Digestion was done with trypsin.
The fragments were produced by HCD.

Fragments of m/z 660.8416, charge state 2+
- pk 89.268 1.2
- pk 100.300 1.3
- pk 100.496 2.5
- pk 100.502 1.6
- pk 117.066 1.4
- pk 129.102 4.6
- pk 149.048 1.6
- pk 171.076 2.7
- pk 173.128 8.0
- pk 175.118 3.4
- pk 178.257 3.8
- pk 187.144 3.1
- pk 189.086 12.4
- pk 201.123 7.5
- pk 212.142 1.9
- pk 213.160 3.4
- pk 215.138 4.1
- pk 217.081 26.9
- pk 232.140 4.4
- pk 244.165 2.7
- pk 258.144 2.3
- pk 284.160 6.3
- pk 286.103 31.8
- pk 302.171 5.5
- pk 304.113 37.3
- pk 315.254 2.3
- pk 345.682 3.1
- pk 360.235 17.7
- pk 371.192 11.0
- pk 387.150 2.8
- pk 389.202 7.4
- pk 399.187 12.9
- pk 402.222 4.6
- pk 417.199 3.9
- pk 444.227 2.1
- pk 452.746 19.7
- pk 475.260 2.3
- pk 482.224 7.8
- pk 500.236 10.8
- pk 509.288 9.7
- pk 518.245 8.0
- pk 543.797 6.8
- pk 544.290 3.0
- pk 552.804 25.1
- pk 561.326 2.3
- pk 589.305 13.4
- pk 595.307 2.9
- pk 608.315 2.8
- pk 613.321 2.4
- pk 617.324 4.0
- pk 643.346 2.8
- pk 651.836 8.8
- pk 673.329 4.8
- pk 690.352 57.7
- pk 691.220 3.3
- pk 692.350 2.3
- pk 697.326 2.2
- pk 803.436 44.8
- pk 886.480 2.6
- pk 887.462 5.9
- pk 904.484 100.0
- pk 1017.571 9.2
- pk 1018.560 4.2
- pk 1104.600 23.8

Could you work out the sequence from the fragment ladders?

Charge 2+ and m/z 660.8416 put the neutral mass of the precursor at 1319.669 Da.

Reading from the C-terminal end, the y series starts at water plus a proton (19.018):
y1 175.118: +156.100 = R
y2 232.140: +57.022 = G
y3 360.235: +128.095 = K
y4 475.260: +115.025 = D
y5 589.305: +114.045 = N
y6 690.352: +101.047 = T
y7 803.436: +113.084 = L/I
y8 904.484: +101.048 = T
y9 1017.571: +113.087 = L/I
y10 1104.600: +87.029 = S
The last y ion falls 216.08 short of MH+, which corresponds to a gap that could be C + L/I, or D + T, or E + S

With a proton (1.007) as the starting point, the b ladder from the N-terminus reads:
b2 217.081: +216.074 = a gap that could be C + L/I, or D + T, or E + S
b3 304.113: +87.032 = S
b4 417.199: +113.086 = L/I
b5 518.245: +101.046 = T

So far the sequence reads {216.074}SLTLTNDKGR, with masses in place of the unread parts. L stands for leucine or isoleucine, which have the same mass.

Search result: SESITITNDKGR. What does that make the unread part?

The gap of 216.074 is SE, calculated 216.075.
Calculated mass 1319.668 Da; observed 1319.669 Da.

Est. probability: 99%
Annotated peaks: 173.128: internal SI-CO; 175.118: y(1); 187.144: internal IT-CO; 189.086: a(2); 201.123: internal SI; 215.138: internal IT; 217.081: b(2); 232.140: y(2); 284.160: internal SIT-H2O; 286.103: b(3)-H2O; 302.171: internal SIT; 304.113: b(3); 345.682: y(6)^2; 360.235: y(3); 389.202: a(4); 399.187: b(4)-H2O; 402.222: y(7)^2; 417.199: b(4); 452.746: y(8)^2; 475.260: y(4); 500.236: b(5)-H2O; 509.288: y(9)^2; 518.245: b(5); 543.797: y(10)-H2O^2; 544.290: y(10)-NH3^2; 552.804: y(10)^2; 589.305: y(5); 608.315: y(11)-H2O^2; 613.321: b(6)-H2O; 617.324: y(11)^2; 651.836: prec-H2O^2; 673.329: y(6)-NH3; 690.352: y(6); 803.436: y(7); 886.480: y(8)-H2O; 887.462: y(8)-NH3; 904.484: y(8); 1017.571: y(9); 1104.600: y(10)